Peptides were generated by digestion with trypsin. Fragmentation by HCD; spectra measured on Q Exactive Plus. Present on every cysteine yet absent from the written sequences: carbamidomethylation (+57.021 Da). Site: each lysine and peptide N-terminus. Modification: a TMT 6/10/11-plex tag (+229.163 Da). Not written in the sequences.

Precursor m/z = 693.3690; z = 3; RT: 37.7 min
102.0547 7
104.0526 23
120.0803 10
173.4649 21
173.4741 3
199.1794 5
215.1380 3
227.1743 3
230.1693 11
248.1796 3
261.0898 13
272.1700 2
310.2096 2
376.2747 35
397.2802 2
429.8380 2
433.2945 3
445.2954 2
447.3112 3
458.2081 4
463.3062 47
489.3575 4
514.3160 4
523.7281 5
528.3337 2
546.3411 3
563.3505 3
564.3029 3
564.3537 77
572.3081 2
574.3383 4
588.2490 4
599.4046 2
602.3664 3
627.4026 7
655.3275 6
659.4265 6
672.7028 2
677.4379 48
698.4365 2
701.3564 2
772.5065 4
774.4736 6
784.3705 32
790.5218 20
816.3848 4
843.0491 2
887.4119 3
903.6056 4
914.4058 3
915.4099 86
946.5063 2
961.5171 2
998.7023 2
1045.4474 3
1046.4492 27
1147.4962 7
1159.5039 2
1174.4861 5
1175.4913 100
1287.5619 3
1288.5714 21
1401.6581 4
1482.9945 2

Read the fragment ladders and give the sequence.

The precursor ion (m/z 693.3690, charge 3+) has a neutral mass of 2077.085 Da.

y ions: C-terminus first, starting mass water plus a proton (19.018):
y1 376.2747: +357.2569 = K(+229.16)
y2 463.3062: +87.0315 = S
y3 564.3537: +101.0475 = T
y4 677.4379: +113.0842 = L/I
y5 790.5218: +113.0839 = L/I
y6 903.6056: +113.0838 = L/I
Delta (MH+ - last y): 1174.49 = a gap, left open

Reading the b ions from the N-terminus, with a proton (1.007) as the start:
b(n) 655.3275: +654.3202 = a gap, left open
b(n) 784.3705: +129.0430 = E
b(n) 915.4099: +131.0394 = M
b(n) 1046.4492: +131.0393 = M
b(n) 1175.4913: +129.0421 = E
b(n) 1288.5714: +113.0801 = L/I
b(n) 1401.6581: +113.0867 = L/I

These steps get as far as [654.3202]EMMELLLTSK, leaving the gaps open. Mass does not tell L from I, so L stands for either.

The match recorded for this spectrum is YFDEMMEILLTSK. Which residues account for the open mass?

Gap 654.3202 -> (tmt)-YFD (654.322)
Whole peptide: calculated 2077.088 Da, measured 2077.085.

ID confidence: high, 99%
Assignments:
ion	m/z
imm(E)	102.0547
imm(M)	104.0526
imm(F)	120.0803
internal IL-CO	199.1794
internal LT	215.1380
internal IL	227.1743
whole tag	230.1693
internal EM	261.0898
y1	376.2747
y2-H2O	445.2954
y2	463.3062
y3-H2O	546.3411
y3	564.3537
b3	655.3275
y4-H2O	659.4265
y4	677.4379
y5-H2O	772.5065
b4	784.3705
y5	790.5218
a5	887.4119
y6	903.6056
b5	915.4099
b6	1046.4492
a7	1147.4962
b7	1175.4913
b8	1288.5714
b9	1401.6581
Further peaks fit a co-eluting peptide: GIGGIFFDDLDEQTAPR (3+, m/z 694.02): y2 272.1700, b4 514.3160, b5 627.4026, y6 701.3564, b6 774.4736, y7 816.3848